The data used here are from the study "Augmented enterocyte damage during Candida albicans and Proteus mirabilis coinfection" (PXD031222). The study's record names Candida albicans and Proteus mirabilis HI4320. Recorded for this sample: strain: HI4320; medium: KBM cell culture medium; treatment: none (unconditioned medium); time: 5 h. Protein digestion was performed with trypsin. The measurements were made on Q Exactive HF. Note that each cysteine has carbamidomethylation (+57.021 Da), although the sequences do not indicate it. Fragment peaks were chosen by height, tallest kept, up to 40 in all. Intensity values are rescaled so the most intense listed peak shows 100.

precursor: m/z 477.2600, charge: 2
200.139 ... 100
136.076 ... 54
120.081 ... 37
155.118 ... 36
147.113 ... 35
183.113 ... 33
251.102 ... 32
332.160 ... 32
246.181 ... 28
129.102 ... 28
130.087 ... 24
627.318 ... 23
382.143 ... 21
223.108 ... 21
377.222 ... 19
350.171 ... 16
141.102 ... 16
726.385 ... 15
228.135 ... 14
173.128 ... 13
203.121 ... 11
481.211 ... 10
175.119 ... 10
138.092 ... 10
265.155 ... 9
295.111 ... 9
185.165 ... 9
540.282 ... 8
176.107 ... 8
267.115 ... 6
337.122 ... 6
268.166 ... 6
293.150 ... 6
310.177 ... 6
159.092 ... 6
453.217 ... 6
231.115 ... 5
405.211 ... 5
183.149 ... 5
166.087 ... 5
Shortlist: {"NLVSYMVK": 0.99}
PTMs: none; Chemical formula: C43H72N10O12S; Bond coverage: 6 of 7; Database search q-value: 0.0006; Protein: Large ribosomal subunit protein uL30 (rpmD, B4F1K2); Species: Proteus mirabilis; Observed mass: 952.505 Da; Specificity: one end was not made by the enzyme; Stretches of unproven order: N1-L2
Explained peaks: [(129.10, "y1-H2O"), (130.09, "y1-NH3"), (136.08, "imm. Y"), (147.11, "y1"), (200.14, "a2"), (203.12, "int MV-CO"), (223.11, "int SY-CO"), (228.14, "b2"), (231.12, "int MV"), (246.18, "y2"), (251.10, "int SY"), (267.12, "int YM-CO"), (295.11, "int YM"), (310.18, "b3-NH3"), (332.16, "int VSY-H2O"), (350.17, "int VSY"), (377.22, "y3"), (382.14, "int SYM"), (481.21, "int VSYM"), (540.28, "y4"), (627.32, "y5"), (726.39, "y6")]